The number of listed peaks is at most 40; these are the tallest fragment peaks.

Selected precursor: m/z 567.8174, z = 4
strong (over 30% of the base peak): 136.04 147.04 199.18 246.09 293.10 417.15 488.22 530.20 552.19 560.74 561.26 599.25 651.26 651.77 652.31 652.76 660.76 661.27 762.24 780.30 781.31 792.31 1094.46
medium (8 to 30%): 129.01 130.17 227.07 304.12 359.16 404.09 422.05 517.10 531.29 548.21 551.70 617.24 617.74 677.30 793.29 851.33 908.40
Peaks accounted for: 147.04 -> y1 +K | 246.09 -> y2 +V | 359.16 -> y3 +I | 488.22 -> y4 +E | 651.26 -> y5 +Y | 780.30 -> y6 +E | 851.33 -> y7 +A | 227.07 -> b2 +II | 599.25 -> b5 +DKE | 561.26 -> b10++ | 617.24 -> b11++ +L | 660.76 -> b12++ +S | 129.01 -> y1-H2O | 651.77 -> b12-H2O++ | 199.18 -> a2 | 136.04 -> immonium Y | 781.31 -> y6 M+1
Assignment: IIDKEIGLHTLSPAEYEIVK (prob. 0.99)
PTMs: none | Molecular formula: C104H170N24O32 | Theoretical neutral mass: 2267.2413 Da | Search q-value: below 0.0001 | Neutral mass: 2267.240 Da | Order taken from the database: D3-E5, I6-T10

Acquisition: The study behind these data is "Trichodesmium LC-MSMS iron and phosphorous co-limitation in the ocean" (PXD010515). Sample source (organism): Trichodesmium erythraeum IMS101. The sample: strain: IMS101. The peptides come from proteins digested with trypsin. The peptides were measured on Orbitrap Fusion. MS2 resolution: low (0.5 m/z tolerance).